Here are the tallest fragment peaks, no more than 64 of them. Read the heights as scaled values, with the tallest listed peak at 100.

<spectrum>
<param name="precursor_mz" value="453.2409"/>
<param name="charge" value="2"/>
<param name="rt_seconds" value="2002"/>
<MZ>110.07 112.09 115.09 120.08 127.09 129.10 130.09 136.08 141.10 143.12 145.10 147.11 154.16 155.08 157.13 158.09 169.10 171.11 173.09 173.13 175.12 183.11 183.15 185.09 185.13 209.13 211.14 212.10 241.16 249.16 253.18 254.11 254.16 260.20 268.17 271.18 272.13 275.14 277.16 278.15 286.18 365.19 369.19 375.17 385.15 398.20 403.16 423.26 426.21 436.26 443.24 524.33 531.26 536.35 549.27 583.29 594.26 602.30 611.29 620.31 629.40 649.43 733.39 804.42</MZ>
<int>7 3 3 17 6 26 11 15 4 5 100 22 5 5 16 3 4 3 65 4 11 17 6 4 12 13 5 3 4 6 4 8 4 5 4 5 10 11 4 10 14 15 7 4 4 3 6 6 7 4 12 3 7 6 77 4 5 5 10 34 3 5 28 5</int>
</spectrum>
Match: TALAPSSMK
Reliability: 0.99
Mods: none | Calculated monoisotopic mass: 904.4688 Da | Mass error: -1.7 ppm | Bonds covered: 7 of 8 | Measured neutral mass: 904.467 Da | Peptide ends: one end was not made by the enzyme | Order taken from the database: P5-S6
Assigned peaks: y1-H2O (129.10), y1-NH3 (130.09), internal AP-CO (141.10), a2 (145.10), y1 (147.11), b2-H2O (155.08), internal AL-CO (157.13), internal AP (169.10), b2 (173.09), internal PS (185.09), internal AL (185.13), internal PSS-H2O (254.11), b3-H2O (268.17), internal PSS (272.13), y5²⁺ (275.14), y2 (278.15), b3 (286.18), y3 (365.19), internal PSSM (403.16), b5-H2O (436.26), y5-H2O (531.26), y5 (549.27), y6-H2O (602.30), y6 (620.31), y7 (733.39), y8 (804.42)

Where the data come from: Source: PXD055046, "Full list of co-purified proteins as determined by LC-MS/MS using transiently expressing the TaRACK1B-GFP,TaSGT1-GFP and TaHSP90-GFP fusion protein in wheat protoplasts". Sample: Triticum aestivum. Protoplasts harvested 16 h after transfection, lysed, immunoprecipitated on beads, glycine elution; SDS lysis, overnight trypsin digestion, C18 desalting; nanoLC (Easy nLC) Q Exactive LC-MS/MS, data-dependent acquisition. Enzymatic digestion was performed using trypsin. Peptides were fragmented with HCD.